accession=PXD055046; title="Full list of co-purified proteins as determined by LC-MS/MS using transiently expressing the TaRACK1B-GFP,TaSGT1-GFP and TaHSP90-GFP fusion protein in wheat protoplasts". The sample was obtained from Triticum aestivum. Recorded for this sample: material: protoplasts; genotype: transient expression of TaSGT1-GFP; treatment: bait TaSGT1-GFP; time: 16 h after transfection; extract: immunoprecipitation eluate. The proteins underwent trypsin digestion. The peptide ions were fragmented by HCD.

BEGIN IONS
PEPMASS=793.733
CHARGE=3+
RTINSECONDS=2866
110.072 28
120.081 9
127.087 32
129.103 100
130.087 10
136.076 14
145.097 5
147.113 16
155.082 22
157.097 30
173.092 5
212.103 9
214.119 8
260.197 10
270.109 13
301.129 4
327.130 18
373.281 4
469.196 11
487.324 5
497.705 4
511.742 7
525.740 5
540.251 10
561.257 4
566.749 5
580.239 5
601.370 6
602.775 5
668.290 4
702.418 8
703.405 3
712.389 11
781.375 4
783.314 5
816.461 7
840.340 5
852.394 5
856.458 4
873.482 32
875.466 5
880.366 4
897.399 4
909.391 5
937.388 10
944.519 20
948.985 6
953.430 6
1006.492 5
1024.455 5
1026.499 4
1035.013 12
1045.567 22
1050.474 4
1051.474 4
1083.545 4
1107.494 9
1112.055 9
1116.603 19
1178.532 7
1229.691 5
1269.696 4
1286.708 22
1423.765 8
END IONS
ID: GVGPGDFYYHGLATAGNTNNLIK 0.90
PTMs: none | Elemental formula: C107H159N29O33 | Share of listed intensity explained: 80% | Residues whose order the peaks leave open: G1-V2, F7-Y9
Peak identities:
m/z 110.07: H immonium
m/z 120.08: F immonium
m/z 127.09: int(GP-CO)
m/z 129.10: a2+
m/z 130.09: y1-NH3+
m/z 136.08: Y immonium
m/z 145.10: int(AT-CO)
m/z 147.11: y1+
m/z 155.08: int(GP)
m/z 157.10: b2+
m/z 173.09: int(AT)
m/z 212.10: int(GPG)
m/z 214.12: b3+
m/z 260.20: y2+
m/z 270.11: int(PGD)
m/z 301.13: int(YH)
m/z 327.13: int(GPGD)
m/z 373.28: y3+
m/z 487.32: y4+
m/z 566.75: b11-H2O++
m/z 580.24: int(PGDFY)
m/z 601.37: y5+
m/z 702.42: y6+
m/z 712.39: y14++
m/z 816.46: y7+
m/z 856.46: y8-NH3+
m/z 873.48: y8+
m/z 944.52: y9+
m/z 948.99: y17++
m/z 1006.49: y18++
m/z 1026.50: y19-NH3++
m/z 1035.01: y19++
m/z 1045.57: y10+
m/z 1083.55: y20++
m/z 1112.06: y21++
m/z 1116.60: y11+
m/z 1229.69: y12+
m/z 1269.70: y13-NH3+
m/z 1286.71: y13+
m/z 1423.77: y14+